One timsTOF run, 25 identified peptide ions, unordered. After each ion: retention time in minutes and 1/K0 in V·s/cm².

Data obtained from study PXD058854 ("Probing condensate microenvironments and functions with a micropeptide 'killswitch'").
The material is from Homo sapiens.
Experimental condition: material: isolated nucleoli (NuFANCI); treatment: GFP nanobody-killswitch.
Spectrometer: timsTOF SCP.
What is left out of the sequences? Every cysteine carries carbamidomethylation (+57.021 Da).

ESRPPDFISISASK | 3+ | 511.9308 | 31.9 min | 0.756
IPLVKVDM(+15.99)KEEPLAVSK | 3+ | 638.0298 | 31.9 min | 0.893
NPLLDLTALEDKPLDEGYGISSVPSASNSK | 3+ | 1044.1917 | 52.7 min | 1.075
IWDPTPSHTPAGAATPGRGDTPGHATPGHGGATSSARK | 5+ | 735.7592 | 19.0 min | 0.973
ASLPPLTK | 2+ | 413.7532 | 25.2 min | 0.727
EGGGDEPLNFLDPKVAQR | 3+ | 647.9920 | 40.9 min | 0.902
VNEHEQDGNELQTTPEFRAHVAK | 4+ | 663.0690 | 21.8 min | 0.886
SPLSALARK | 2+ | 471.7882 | 21.8 min | 0.830
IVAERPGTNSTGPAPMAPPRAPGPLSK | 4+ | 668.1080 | 28.8 min | 0.970
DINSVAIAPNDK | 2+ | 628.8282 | 25.4 min | 0.911
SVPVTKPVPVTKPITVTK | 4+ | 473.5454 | 26.6 min | 0.856
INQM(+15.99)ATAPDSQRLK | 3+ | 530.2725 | 14.4 min | 0.850
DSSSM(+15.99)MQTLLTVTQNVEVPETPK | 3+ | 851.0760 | 49.6 min | 1.044
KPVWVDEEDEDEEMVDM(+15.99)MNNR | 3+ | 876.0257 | 36.8 min | 0.959
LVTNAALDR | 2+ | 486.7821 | 30.8 min | 0.818
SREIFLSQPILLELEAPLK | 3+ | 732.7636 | 59.2 min | 0.898
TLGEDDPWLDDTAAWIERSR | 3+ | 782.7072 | 52.0 min | 1.013
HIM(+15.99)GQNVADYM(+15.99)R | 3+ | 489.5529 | 15.4 min | 0.771
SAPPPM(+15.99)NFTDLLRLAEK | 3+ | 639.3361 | 49.2 min | 0.876
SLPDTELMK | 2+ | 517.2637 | 29.2 min | 0.843
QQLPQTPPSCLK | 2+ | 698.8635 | 24.9 min | 0.976
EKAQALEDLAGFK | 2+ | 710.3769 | 34.3 min | 0.981
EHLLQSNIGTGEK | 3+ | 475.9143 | 20.6 min | 0.748
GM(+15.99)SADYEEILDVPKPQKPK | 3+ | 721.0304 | 33.0 min | 0.887
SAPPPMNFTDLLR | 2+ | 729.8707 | 50.4 min | 1.001